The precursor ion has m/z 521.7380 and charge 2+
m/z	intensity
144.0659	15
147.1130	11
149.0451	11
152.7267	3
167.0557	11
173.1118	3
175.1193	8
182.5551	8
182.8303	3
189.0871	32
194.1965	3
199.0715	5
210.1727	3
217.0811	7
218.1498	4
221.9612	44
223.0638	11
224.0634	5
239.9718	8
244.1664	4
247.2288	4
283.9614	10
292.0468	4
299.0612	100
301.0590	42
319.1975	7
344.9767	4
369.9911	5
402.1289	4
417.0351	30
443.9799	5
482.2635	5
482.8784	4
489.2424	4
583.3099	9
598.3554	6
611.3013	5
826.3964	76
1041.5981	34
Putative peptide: DTGGETYTAK, 0.99
Monoisotopic mass: 1041.4615 Da
Precursor error: -0.0 ppm
Backbone bonds with an ion: 6 of 9
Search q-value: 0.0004
From protein: Collagen alpha-5(VI) chain (Col6a5, A6H584)
Residues: 918-927
Residues whose order the peaks leave open: D1-T2, G3-E5
Fragment annotation:
147.1130: y1
218.1498: y2
319.1975: y3
482.2635: y4
583.3099: y5
826.3964: y8
217.0811: b2
199.0715: b2-H2O
189.0871: a2

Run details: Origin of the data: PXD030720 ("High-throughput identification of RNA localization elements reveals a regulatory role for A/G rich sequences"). The analysed material came from Mus musculus. Conditions of this sample: material: RNA pull-down eluate from differentiated neuronal cell lysate; extract: desthiobiotinylated RNA affinity purification. Proteins were subjected to digestion with trypsin. Instrument used: Q Exactive HF. Fragment peaks have been charge-reduced to 1+ wherever their charge could be determined.